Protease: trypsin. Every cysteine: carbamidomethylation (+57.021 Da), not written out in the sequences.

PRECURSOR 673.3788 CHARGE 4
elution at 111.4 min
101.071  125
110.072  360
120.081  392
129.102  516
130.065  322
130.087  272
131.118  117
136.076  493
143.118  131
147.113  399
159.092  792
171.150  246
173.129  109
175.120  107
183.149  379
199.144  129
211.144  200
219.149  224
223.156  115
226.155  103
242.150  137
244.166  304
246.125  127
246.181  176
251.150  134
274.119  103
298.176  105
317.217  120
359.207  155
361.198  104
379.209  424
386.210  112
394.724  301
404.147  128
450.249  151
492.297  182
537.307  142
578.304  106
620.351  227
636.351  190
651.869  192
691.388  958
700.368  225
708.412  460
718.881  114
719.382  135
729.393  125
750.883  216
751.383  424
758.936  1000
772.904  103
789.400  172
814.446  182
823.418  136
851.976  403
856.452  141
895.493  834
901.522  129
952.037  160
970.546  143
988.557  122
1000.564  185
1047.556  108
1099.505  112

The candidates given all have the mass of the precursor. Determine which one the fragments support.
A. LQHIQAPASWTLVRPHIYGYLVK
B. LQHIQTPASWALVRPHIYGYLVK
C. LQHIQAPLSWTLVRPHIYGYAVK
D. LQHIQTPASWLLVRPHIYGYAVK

C; LQHIQAPLSWTLVRPHIYGYAVK. The counts of b and y ions that match are 10 for A, 8 for B, 21 for C and 14 for D.

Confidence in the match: confident
Fragment matches: imm(Q) (101.071), imm(H) (110.072), y1-H2O+ (129.102), y1-NH3+ (130.087), imm(Y) (136.076), y1+ (147.113), imm(W) (159.092), internal PL-CO (183.149), internal PL (211.144), internal HI-CO (223.156), b2+ (242.150), internal SW-CO (246.125), y2+ (246.181), internal HI (251.150), internal SW (274.119), internal PLS (298.176), y3+ (317.217), b3-H2O+ (361.198), b3+ (379.209), b7-NH3++ (386.210), b7++ (394.724), internal HIQA (450.249), b4+ (492.297), y5+ (537.307), b5+ (620.351), y11++ (651.869), b6+ (691.388), y6+ (700.368), y12++ (708.412), y13++ (758.936), y14++ (851.976), y15++ (895.493), b8+ (901.522), y16++ (952.037), b9-H2O+ (970.546), b9+ (988.557), y17++ (1000.564), y9+ (1047.556)